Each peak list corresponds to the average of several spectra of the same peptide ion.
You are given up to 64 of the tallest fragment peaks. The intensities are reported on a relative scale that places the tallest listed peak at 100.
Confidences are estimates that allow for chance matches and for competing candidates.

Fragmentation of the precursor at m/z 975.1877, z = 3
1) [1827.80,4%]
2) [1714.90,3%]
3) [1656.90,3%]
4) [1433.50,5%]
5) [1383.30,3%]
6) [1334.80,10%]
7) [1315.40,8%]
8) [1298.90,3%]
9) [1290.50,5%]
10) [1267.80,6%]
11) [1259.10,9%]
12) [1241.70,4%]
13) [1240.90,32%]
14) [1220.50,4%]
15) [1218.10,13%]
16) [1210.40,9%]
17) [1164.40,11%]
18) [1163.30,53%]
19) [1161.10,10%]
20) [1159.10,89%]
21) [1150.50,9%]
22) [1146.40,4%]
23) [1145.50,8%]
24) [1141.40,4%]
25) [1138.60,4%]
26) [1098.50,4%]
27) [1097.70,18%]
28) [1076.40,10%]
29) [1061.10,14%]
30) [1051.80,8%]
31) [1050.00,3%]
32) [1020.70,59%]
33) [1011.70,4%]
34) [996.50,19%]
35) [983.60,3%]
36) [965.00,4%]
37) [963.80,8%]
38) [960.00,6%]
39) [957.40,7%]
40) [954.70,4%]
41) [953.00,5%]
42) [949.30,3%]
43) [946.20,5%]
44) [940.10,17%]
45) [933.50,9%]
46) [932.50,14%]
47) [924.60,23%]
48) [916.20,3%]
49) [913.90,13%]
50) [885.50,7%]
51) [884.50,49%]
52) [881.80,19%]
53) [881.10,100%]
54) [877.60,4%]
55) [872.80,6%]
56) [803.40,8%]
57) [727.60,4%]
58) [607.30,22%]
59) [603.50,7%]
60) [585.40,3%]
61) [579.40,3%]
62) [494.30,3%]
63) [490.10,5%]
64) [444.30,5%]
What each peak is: {"y4": 490.10, "y5 +I": 603.50, "y8 +PAI": 884.50, "y9 +V": 983.60, "y10 +N": 1097.70, "y12 +GL": 1267.80, "y17++": 881.10, "y18++ +S": 924.60, "y20++ +GS": 996.50, "y21++ +E": 1061.10, "y23++ +PV": 1159.10, "y24++ +Y": 1240.90, "y25++ +V": 1290.50, "b4": 444.30, "b5 +Y": 607.30, "b7 +PV": 803.40, "b8 +E": 932.50, "b10 +GS": 1076.40, "b11 +S": 1163.30, "b16": 1656.90, "b18++ +GL": 913.90, "b20++ +NV": 1020.70, "b23++ +PAI": 1161.10, "b24++ +I": 1218.10, "y5-H2O": 585.40, "b11-H2O": 1145.50, "b20-H2O++": 1011.70, "b25-H2O++": 1259.10, "y23-H2O++ or y23-NH3++": 1150.50, "y8 iso1": 885.50, "b8 iso1": 933.50, "y10 iso1": 1098.50, "b11-H2O iso1": 1146.40, "b11 iso1": 1164.40}
Proposed peptide: IC[Carbamidomethyl]AVYPVEGSSPPLGEGLNVPAIITLEK, 0.99
Elemental formula: C132H215N31O41S
Explained intensity: 79%
Protein's organism: Schizosaccharomyces pombe
Order not fixed by the main ion series: I1-A3, P6-V7, G9-S10, P12-E16, G17-L18, P21-I23, T25-K28

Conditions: This sample is of Schizosaccharomyces pombe origin. The fragments were produced by CID. Low-resolution MS/MS; allow 0.5 m/z on fragment masses.